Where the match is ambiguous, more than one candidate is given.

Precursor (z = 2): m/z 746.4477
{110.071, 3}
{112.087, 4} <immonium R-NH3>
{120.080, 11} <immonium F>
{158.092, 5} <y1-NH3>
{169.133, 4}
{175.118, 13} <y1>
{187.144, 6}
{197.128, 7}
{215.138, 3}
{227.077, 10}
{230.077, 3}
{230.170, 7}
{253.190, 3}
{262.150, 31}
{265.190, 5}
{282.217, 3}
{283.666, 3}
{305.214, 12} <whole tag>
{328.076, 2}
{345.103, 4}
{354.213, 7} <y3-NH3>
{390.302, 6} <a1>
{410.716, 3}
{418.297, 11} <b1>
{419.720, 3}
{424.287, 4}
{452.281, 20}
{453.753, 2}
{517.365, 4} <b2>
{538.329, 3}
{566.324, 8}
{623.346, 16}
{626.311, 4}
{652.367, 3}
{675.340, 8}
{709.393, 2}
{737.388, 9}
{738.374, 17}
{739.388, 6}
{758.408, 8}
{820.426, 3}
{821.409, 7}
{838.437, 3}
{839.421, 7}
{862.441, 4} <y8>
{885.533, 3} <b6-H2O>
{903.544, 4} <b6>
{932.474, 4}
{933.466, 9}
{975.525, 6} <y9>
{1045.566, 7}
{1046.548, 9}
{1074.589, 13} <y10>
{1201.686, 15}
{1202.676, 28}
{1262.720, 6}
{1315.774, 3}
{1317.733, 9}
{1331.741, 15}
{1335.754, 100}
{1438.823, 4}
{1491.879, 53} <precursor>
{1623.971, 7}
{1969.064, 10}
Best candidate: [+304.2071]-IVLDASFAPVR (0.90)
Precursor error: +1.8 ppm; Bonds covered: 5 of 10; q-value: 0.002; Precursor neutral mass: 1490.881 Da; Stretches of unproven order: D4-S6, F7-V10

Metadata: Enzyme used for proteolysis: trypsin. Run on Orbitrap Exploris 480. Charge deconvolution was applied to those fragments whose charge was readable.